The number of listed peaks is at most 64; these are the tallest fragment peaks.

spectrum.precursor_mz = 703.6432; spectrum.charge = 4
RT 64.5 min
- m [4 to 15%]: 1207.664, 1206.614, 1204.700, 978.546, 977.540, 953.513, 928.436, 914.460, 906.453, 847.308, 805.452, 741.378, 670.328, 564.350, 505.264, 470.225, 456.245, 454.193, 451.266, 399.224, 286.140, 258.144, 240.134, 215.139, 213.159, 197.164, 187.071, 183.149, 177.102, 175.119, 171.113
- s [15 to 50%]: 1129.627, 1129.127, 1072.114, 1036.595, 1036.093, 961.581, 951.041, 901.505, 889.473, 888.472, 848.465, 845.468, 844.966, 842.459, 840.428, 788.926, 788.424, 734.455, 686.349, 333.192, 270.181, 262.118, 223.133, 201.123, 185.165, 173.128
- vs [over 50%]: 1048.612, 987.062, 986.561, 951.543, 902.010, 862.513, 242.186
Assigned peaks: [(175.119, "y1"), (242.186, "a2"), (270.181, "b2"), (286.140, "int EGV"), (399.224, "b3"), (456.245, "b4"), (741.378, "b7"), (788.424, "y14++"), (788.926, "y14++ 13C"), (844.966, "y15++"), (845.468, "y15++ 13C"), (901.505, "y16++"), (902.010, "y16++ 13C"), (906.453, "y8"), (951.041, "y17++"), (951.543, "y17++ 13C"), (986.561, "y18++"), (987.062, "y18++ 13C"), (1036.093, "y19++"), (1036.595, "y19++ 13C"), (1129.127, "y21++"), (1129.627, "y10-H2O")]
What it could be: {"(cam)-VIEGVDAVAVILGTRNKLEATTELSR": "65%"}
Observed mass: 2810.544 Da

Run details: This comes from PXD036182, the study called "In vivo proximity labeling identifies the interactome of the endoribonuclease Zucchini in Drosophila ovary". Sample source (organism): Drosophila melanogaster. Recorded for this sample: material: ovary; genotype: transgenic Zucchini-TurboID; treatment: bait: Zucchini-TurboID; extract: streptavidin-enriched biotinylated peptides. The peptides result from digestion with trypsin. Setup: Orbitrap Eclipse, HCD.